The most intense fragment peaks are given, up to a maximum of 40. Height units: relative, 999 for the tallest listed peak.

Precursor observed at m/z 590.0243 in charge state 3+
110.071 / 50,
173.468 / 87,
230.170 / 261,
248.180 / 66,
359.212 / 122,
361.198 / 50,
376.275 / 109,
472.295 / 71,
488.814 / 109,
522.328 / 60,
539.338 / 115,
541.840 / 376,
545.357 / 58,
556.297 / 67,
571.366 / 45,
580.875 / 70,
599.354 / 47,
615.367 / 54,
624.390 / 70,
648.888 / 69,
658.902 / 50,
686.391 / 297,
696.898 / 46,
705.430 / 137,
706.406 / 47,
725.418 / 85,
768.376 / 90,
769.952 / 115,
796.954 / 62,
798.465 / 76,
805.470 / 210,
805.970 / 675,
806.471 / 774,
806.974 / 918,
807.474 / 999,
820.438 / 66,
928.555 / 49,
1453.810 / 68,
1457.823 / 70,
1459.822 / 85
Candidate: [TMT6plex]-EIVDK[TMT6plex]WYK[TMT6plex]
Match probability: 99%
Mods: a TMT 6/10/11-plex tag on the N-terminus, a TMT 6/10/11-plex tag on K5 and a TMT 6/10/11-plex tag on K8
Molecular formula: C76[13C]12H137N14[15N]3O20
Theoretical neutral mass: 1767.0539 Da
Mass error: -1.6 ppm
Matched intensity: 28%
Bond coverage: 7 of 7
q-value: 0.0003
Protein match: Cystathionine beta-synthase (CTHT_0022050, G0S402)
Residues: 264-271
Neutral mass: 1767.051 Da
Peak labels:
110.071 / 50 unassigned,
173.468 / 87 unassigned,
230.170 / 261 cleaved tag,
248.180 / 66 unassigned,
359.212 / 122 b(1),
361.198 / 50 unassigned,
376.275 / 109 y(1),
472.295 / 71 b(2),
488.814 / 109 unassigned,
522.328 / 60 b(5)²⁺,
539.338 / 115 y(2),
541.840 / 376 y(4)²⁺,
545.357 / 58 unassigned,
556.297 / 67 unassigned,
571.366 / 45 b(3),
580.875 / 70 unassigned,
599.354 / 47 y(5)²⁺,
615.367 / 54 b(6)²⁺,
624.390 / 70 unassigned,
648.888 / 69 y(6)²⁺,
658.902 / 50 unassigned,
686.391 / 297 b(4),
696.898 / 46 b(7)²⁺,
705.430 / 137 y(7)²⁺,
706.406 / 47 unassigned,
725.418 / 85 y(3),
768.376 / 90 unassigned,
769.952 / 115 unassigned,
796.954 / 62 unassigned,
798.465 / 76 unassigned,
805.470 / 210 unassigned,
805.970 / 675 unassigned,
806.471 / 774 unassigned,
806.974 / 918 unassigned,
807.474 / 999 unassigned,
820.438 / 66 unassigned,
928.555 / 49 unassigned,
1453.810 / 68 unassigned,
1457.823 / 70 unassigned,
1459.822 / 85 unassigned

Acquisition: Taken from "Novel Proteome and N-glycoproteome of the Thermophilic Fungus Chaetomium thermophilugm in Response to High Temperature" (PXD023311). This sample is of Thermochaetoides thermophila origin. Recorded for this sample: strain: CGMCC 3.17990; material: mycelium; medium: CCM medium; time: 3 days growth; temperature: 30, 50 and 55 °C mixed in one TMT set; fraction: 11. The digest was prepared with trypsin. Spectra were recorded on Q Exactive Plus using HCD fragmentation.